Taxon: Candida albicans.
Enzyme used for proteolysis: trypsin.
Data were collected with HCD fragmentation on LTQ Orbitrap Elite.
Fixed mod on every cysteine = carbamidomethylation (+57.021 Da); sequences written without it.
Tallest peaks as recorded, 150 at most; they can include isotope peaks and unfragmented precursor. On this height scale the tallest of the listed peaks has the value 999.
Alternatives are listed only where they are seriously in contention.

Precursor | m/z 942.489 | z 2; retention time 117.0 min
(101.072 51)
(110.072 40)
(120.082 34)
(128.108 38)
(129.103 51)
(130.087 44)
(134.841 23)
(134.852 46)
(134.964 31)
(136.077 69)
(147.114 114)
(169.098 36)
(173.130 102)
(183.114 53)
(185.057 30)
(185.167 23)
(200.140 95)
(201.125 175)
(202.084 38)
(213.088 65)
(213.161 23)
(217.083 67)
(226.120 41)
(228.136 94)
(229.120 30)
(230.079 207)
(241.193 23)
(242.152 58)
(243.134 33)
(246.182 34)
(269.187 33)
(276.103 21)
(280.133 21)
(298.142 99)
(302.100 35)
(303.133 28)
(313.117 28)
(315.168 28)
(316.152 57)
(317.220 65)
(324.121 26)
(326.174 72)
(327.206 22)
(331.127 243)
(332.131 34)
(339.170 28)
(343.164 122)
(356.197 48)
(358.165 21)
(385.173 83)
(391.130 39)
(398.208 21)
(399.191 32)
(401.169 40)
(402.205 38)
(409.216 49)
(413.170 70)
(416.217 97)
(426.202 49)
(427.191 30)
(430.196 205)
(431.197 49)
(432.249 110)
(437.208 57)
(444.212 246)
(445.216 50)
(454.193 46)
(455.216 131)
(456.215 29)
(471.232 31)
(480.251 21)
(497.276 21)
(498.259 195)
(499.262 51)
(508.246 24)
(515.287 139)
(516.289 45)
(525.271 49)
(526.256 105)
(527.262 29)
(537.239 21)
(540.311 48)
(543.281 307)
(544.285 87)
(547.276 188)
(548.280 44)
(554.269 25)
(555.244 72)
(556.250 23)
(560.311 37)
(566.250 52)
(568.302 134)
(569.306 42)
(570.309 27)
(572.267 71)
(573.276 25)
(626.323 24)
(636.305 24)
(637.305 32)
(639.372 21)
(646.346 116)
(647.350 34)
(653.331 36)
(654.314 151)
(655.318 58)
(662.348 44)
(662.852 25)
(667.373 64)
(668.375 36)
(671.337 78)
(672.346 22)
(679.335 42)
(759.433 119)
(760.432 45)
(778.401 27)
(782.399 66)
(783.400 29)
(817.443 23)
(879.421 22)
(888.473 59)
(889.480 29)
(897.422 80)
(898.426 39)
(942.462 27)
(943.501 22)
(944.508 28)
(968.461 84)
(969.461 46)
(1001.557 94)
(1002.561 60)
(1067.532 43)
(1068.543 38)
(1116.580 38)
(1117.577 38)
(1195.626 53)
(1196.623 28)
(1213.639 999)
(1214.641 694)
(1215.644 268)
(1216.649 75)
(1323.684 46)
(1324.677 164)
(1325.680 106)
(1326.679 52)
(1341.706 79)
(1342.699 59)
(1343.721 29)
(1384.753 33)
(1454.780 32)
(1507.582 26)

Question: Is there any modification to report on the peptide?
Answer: Modifications to report: none.

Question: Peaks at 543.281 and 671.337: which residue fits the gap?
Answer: With a residue mass of 128.059, glutamine (Q) matches the gap of 128.056.

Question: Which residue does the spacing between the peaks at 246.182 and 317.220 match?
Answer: Subtraction gives 71.038, which matches the residue mass of alanine (A) (71.037).

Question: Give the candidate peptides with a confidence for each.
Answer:
1. VTDNLQPDLELVDDAVK (99%)

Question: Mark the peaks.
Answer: imm. Q 101.072, y1-H2O 129.103, y1-NH3 130.087, y1 147.114, a2 173.130, b2-H2O 183.114, int. LV-CO 185.167, int. NL-CO 200.140, b2 201.125, int. DN-CO 202.084, int. PD 213.088, int. LV 213.161, int. TD 217.083, int. QP 226.120, int. NL 228.136, int. DL 229.120, int. DN 230.079, int. LQ 242.152, int. LE 243.134, y2 246.182, b3-H2O 298.142, int. DDA 302.100, int. TDN-H2O 313.117, b3 316.152, y3 317.220, int. PDL 326.174, int. TDN 331.127, int. TDN M+1 332.131, int. DNL 343.164, int. NLQ 356.197, int. DLE 358.165, int. VDDA 401.169, b4-NH3 413.170, b4 430.196, b4 M+1 431.197, y4 432.249, int. TDNL 444.212, int. TDNL M+1 445.216, int. PDLE 455.216, a5 515.287, a5 M+1 516.289, b5-H2O 525.271, b5-NH3 526.256, b5-NH3 M+1 527.262, b5 543.281, b5 M+1 544.285, y5 547.276, y5 M+1 548.280, int. PDLEL 568.302, int. PDLEL M+1 569.306, int. PDLEL M+2 570.309, y6 646.346, y6 M+1 647.350, b6-H2O 653.331, b6-NH3 654.314, b6-NH3 M+1 655.318, y12-H2O++ 662.348, y12-H2O++ M+1 662.852, int. PDLELV 667.373, int. PDLELV M+1 668.375, b6 671.337, b6 M+1 672.346, y7 759.433, y7 M+1 760.432, y8 888.473, y8 M+1 889.480, y9 1001.557, y9 M+1 1002.561, y10 1116.580, y10 M+1 1117.577, y11-H2O 1195.626, y11-H2O M+1 1196.623, y11 1213.639, y11 M+1 1214.641, y11 M+2 1215.644, y11 M+3 1216.649, y12-H2O 1323.684, y12-NH3 1324.677, y12-NH3 M+1 1325.680, y12-NH3 M+2 1326.679, y12 1341.706, y12 M+1 1342.699, y13 1454.780